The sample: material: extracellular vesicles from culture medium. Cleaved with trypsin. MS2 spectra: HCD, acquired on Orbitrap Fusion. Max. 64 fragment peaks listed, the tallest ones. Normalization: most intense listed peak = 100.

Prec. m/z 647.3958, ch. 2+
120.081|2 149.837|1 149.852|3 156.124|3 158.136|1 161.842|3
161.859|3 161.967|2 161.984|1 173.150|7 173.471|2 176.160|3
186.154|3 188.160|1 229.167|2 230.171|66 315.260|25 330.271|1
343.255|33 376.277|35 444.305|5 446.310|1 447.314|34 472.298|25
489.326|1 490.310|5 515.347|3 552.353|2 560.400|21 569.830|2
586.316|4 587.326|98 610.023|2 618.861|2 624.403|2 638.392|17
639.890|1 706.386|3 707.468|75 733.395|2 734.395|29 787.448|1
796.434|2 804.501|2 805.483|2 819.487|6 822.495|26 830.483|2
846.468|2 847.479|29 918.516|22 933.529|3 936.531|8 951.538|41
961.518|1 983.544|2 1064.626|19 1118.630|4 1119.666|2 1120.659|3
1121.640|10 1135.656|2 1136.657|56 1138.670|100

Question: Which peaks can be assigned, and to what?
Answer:
ion	m/z
imm(F)	120.081
cleaved tag	230.171
a1+	315.260
b1+	343.255
y1+	376.277
a2+	444.305
y2+	447.314
b2+	472.298
y3+	560.400
b3+	587.326
precursor-H2O++	638.392
y4+	707.468
b4+	734.395
a5+	819.487
y5+	822.495
b5+	847.479
b6+	918.516
y6-H2O+	933.529
y6+	951.538

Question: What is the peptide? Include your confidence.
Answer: {"[+229.1629]-IEDFLAK[+229.1629]": "near certain, 99%"}

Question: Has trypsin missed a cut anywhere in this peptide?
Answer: There are none.